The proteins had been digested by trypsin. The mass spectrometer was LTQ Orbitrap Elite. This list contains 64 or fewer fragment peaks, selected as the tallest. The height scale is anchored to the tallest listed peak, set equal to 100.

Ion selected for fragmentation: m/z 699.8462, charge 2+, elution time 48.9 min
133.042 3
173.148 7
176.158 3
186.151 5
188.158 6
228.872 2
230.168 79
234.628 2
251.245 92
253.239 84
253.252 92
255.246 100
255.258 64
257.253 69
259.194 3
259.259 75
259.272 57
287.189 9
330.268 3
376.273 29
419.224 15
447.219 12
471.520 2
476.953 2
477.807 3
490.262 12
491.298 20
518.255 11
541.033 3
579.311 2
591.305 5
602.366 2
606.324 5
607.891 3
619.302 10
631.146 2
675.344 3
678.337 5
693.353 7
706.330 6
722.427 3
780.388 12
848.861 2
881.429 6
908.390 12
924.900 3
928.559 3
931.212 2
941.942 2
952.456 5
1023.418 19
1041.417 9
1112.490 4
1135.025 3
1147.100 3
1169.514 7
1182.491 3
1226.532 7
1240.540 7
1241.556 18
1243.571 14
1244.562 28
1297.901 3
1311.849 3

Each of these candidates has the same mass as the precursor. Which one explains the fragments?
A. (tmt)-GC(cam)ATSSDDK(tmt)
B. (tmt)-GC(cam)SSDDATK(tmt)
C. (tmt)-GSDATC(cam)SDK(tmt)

Pick A, (tmt)-GC(cam)ATSSDDK(tmt). b and y ions matched to peaks: 14 for A, 5 for B and 6 for C.

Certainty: confident, 99%
Fragment ions:
| m/z | ion |
|---|---|
| 230.168 | whole tag |
| 376.273 | y1 |
| 491.298 | y2 |
| 1023.418 | b8 |
| 419.224 | a2 |
| 490.262 | a3 |
| 447.219 | b2 |
| 780.388 | y5 |
| 908.390 | b7 |
| 518.255 | b3 |
| 619.302 | b4 |
| 287.189 | b1 |
| 693.353 | y4 |
| 706.330 | b5 |
| 881.429 | y6 |
| 591.305 | a4 |
| 606.324 | y3 |
| 678.337 | a5 |
| 1112.490 | y8 |
| 259.194 | a1 |
| 133.042 | immonium C(cam) |
| 675.344 | y4-H2O |